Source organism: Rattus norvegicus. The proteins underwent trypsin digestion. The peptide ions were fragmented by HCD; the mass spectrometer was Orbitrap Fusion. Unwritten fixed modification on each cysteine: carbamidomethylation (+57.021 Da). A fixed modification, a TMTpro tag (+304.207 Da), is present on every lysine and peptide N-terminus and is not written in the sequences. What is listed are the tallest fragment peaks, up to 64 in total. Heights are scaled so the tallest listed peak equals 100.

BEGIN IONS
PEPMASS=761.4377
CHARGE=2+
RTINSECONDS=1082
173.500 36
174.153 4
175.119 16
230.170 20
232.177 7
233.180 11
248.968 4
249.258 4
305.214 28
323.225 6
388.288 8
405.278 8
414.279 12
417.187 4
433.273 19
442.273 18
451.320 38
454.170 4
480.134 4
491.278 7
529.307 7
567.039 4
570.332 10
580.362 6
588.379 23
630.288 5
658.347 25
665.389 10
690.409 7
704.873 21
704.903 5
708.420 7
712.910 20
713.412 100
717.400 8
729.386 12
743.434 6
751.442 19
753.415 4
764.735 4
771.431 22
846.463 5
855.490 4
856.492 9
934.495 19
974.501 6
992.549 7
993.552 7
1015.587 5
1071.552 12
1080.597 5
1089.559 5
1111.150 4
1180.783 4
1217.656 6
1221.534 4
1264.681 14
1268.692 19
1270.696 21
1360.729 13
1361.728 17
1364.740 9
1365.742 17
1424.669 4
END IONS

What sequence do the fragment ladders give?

Precursor record: m/z 761.4377 | charge 2+ | neutral mass 1520.861 Da.

y series, C-terminal residue first, counted from water plus a proton (19.018):
y1 451.320: +432.302 = K(+304.21)
y2 588.379: +137.059 = H
y3 751.442: +163.063 = Y
y? 1080.597: +329.155 = a stretch that the mass alone does not identify
From the last y ion to the intact peptide (MH+): 441.27 = H with the terminal +304.21

The b ions, taken from the N-terminus, build up from a proton (1.007):
b1 442.273: +441.266 = H with the terminal +304.21
b2 529.307: +87.034 = S
b3 658.347: +129.040 = E
b4 771.431: +113.084 = L/I
b5 934.495: +163.064 = Y
b6 1071.552: +137.057 = H
From the last b ion to the whole peptide (MH+, less water): 432.31 = K(+304.21)

HSEIYHK is the matched peptide, and its calculated mass is 1520.860 Da. Caveat: nothing in these steps tells L from I.

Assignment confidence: confident, 99%
Peak annotations: y1 = 451.320 | cleaved tag = 305.214 | b3 = 658.347 | y2 = 588.379 | b4 = 771.431 | b5 = 934.495 | y3 = 751.442 | b1 = 442.273 | a1 = 414.279 | b6 = 1071.552 | b2 = 529.307 | a4 = 743.434 | y6 = 1080.597 | b4-H2O = 753.415